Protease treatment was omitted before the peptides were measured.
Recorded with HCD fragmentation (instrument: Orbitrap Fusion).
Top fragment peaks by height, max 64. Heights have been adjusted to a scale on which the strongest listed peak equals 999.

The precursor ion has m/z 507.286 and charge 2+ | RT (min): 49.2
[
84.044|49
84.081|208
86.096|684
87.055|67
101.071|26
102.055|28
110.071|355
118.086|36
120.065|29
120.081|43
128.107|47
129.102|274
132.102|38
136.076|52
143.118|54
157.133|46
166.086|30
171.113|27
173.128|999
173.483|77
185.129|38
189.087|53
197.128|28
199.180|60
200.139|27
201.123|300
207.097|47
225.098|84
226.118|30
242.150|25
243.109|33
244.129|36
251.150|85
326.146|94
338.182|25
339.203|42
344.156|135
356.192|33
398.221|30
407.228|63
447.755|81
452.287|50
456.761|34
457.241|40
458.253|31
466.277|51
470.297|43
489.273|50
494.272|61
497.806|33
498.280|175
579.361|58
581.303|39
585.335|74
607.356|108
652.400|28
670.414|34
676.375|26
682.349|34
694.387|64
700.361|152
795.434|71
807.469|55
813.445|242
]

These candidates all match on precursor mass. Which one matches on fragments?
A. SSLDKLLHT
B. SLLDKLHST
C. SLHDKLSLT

It's B: SLLDKLHST.

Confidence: very strong, 99%
Peaks accounted for:
84.081	Imm-K-NH3
86.096	Imm-L/I
102.055	y_1-H2O
110.071	Imm-H
120.065	y_1
173.128	a_2
189.087	y_2-H2O
201.123	b_2
207.097	y_2
225.098	internal HS
244.129	internal DK
251.150	internal LH
326.146	y_3-H2O
338.182	internal LHS
344.156	y_3
398.221	y_7-H2O^2+
407.228	y_7^2+
447.755	b_8^2+
457.241	y_4
466.277	internal KLHS
470.297	internal LLDK
494.272	internal DKLH
498.280	prec-H2O^2+
585.335	y_5
652.400	b_6-H2O
670.414	b_6
682.349	y_6-H2O
700.361	y_6
795.434	y_7-H2O
807.469	b_7
813.445	y_7